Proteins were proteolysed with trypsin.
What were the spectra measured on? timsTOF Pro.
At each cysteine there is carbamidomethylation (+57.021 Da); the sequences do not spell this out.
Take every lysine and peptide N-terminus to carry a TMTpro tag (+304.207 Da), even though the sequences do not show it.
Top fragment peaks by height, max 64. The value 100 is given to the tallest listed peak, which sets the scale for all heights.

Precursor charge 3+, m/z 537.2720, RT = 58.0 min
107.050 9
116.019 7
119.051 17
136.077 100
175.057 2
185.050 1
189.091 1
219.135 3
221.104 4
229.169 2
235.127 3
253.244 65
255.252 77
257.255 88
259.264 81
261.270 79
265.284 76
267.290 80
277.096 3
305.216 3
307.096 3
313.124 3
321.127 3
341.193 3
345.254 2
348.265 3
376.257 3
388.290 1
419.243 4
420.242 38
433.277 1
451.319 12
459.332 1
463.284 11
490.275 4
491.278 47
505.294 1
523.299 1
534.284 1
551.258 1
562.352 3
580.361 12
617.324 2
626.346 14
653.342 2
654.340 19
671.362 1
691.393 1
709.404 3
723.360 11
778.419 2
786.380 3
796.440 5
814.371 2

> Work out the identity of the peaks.
m/z 451.319: y(1) +K
m/z 580.361: y(2) +E
m/z 709.404: y(3) +E
m/z 796.440: y(4) +S
m/z 420.242: b(1) +D
m/z 491.278: b(2) +A
m/z 654.340: b(3) +Y
m/z 814.371: b(4) +C
m/z 562.352: y(2)-H2O
m/z 691.393: y(3)-H2O
m/z 778.419: y(4)-H2O
m/z 551.258: y(6)-H2O 2+
m/z 463.284: a(2)
m/z 626.346: a(3)
m/z 786.380: a(4)
m/z 136.077: immonium Y
m/z 305.216: intact tag

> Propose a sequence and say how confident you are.
DAYCSEEK - 99%

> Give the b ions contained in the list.
b1, b2, b3 and b4.

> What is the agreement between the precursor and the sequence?
Error -0.6 ppm vs. calculated m/z 537.2723.